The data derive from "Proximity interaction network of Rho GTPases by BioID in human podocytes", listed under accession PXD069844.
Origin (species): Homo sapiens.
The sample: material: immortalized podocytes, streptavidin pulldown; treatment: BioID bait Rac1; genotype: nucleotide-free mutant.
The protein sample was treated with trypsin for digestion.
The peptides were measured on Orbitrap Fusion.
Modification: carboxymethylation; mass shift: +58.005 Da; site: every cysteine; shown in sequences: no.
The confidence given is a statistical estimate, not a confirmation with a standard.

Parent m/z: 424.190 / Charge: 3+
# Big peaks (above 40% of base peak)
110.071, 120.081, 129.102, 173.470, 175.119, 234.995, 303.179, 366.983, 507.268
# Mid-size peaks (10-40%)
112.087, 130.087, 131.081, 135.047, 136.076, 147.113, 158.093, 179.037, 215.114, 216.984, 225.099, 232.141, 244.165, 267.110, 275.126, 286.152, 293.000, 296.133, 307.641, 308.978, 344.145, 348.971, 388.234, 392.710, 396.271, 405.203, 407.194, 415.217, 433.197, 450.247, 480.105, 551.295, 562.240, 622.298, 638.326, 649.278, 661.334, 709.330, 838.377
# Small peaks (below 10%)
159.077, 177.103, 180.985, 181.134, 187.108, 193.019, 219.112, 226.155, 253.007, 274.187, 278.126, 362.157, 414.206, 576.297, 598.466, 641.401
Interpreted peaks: [(175.119, "y1"), (232.141, "y2"), (303.179, "y3"), (450.247, "y4"), (507.268, "y5"), (622.298, "y6"), (709.330, "y7"), (838.377, "y8"), (159.077, "b2"), (296.133, "b3"), (433.197, "b4"), (562.240, "b5"), (649.278, "b6"), (158.093, "y1-NH3"), (215.114, "y2-NH3"), (286.152, "y3-NH3"), (278.126, "b3-H2O"), (131.081, "a2"), (405.203, "a4"), (344.145, "int. SHH-H2O"), (362.157, "int. SHH"), (110.071, "H immonium"), (112.087, "R-NH3 immonium"), (120.081, "F immonium")]
First choice: ASHHESN(+0.98)GFAGR, probability 99%
Modified residues: deamidation on N7; Elemental formula: C52H75N19O19; Explained intensity: 42%; Protein: Isoform 6 of Mitogen-activated protein kinase kinase kinase kinase 4 (MAP4K4, O95819-6); Location: 817-828; Organism: Homo sapiens; Order taken from the database: A1-S2